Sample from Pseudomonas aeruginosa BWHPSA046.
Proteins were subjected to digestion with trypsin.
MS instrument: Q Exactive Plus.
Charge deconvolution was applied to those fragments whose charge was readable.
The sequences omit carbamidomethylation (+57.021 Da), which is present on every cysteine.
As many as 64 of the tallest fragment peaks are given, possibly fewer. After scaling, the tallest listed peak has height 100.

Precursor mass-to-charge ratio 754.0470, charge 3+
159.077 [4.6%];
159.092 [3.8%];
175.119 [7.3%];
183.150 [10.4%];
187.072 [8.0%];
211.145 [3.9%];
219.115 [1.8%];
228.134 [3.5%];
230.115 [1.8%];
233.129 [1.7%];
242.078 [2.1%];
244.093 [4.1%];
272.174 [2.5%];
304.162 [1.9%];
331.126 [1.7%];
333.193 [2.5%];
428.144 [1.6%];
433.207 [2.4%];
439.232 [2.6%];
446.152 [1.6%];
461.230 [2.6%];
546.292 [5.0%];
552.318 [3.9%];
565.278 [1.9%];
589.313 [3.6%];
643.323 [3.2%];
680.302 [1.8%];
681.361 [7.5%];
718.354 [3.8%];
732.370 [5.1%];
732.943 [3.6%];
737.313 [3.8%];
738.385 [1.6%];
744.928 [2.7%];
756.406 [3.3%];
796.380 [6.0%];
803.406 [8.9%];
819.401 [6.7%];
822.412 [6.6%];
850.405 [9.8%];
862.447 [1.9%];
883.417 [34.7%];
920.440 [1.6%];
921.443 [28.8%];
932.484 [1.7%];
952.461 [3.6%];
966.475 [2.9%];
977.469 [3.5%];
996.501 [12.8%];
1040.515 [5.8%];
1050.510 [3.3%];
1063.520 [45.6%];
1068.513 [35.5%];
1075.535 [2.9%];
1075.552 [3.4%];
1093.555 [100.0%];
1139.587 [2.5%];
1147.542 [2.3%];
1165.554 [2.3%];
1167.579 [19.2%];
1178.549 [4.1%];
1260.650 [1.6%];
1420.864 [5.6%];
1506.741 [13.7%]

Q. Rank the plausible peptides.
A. DAVEQHGIAFVPLSDELTYR
Assignment confidence: almost certain, 99%

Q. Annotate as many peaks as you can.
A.
159.08  a2
175.12  y1
183.15  int(PL-CO)
187.07  b2
211.15  int(PL)
219.12  int(AF)
433.21  y7-H2O++
439.23  y3
461.23  b9++
552.32  y4
680.30  b6
681.36  y5
737.31  b7
796.38  y6
822.41  a8
850.41  b8
883.42  y7
921.44  b9
996.50  y8
1040.52  a10
1050.51  b10-H2O
1068.51  b10
1075.54  y9-H2O
1093.56  y9
1139.59  a11
1167.58  b11

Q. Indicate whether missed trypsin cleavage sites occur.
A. None present.

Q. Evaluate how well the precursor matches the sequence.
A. Calculated m/z 754.0463 implies an error of +0.9 ppm.

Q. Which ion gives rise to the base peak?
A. m/z 1093.555 is identified as y9, representing the last 9 residues (PLSDELTYR), charge 1+.